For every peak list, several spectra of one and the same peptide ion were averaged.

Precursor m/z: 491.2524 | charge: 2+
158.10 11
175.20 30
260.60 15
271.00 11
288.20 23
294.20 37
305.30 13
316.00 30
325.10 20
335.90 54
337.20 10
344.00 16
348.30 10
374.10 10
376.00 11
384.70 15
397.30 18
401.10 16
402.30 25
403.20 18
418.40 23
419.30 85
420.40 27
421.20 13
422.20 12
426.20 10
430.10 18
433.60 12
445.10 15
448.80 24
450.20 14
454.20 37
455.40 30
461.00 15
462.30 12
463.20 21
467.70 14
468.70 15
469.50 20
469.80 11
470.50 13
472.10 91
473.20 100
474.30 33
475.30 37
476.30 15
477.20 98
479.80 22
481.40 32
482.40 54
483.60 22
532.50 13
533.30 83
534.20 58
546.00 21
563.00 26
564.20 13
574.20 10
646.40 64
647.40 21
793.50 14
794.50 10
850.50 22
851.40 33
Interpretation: MGFLNPFR [0.99]
PTMs: none; Calculated monoisotopic mass: 980.4902 Da; Explained intensity: 25%; Cleavages seen: 6 of 7; Species: Schizosaccharomyces pombe
Fragment matches: 158.10 is y1-NH3, 175.20 is y1, 397.30 is y6++, 419.30 is y3, 420.40 is y3 13C, 482.40 is parent-H2O++, 533.30 is y4, 646.40 is y5, 647.40 is y5 13C, 793.50 is y6, 850.50 is y7

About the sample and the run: The material is from Schizosaccharomyces pombe. Method used for fragmentation: CID. Fragment tolerance: 0.5 m/z.